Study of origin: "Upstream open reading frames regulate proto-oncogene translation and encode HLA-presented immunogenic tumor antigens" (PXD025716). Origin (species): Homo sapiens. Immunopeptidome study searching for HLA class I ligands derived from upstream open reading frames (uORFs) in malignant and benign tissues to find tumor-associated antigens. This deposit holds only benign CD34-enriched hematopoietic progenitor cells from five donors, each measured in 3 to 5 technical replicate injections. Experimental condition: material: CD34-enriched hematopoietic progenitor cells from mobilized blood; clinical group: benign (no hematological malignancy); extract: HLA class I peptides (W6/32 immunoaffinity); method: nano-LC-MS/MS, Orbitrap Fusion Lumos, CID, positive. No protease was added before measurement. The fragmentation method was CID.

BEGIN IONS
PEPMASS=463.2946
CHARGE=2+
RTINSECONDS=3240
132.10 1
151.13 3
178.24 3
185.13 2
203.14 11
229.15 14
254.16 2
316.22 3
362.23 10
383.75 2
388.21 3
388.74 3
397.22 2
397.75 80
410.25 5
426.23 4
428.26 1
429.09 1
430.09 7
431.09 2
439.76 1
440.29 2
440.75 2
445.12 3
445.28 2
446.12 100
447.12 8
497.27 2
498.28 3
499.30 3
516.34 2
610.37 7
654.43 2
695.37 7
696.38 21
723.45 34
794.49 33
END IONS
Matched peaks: [(132.10, "y1+"), (185.13, "y2-H2O+"), (203.14, "y2+"), (254.16, "b2+"), (316.22, "y3+"), (362.23, "b7++"), (388.74, "b8-H2O++"), (397.75, "b8++"), (410.25, "b4+"), (516.34, "y5+"), (610.37, "b6+"), (723.45, "b7+"), (794.49, "b8+")]
Suggested sequence: RPGVSILAL [99%]
Modified residues: none
Elemental formula: C42H76N12O11
Theoretical neutral mass: 924.5757 Da
Bond coverage: 5 of 8
Observed mass: 924.575 Da
Order taken from the database: R1-P2, G3-V4, S5-I6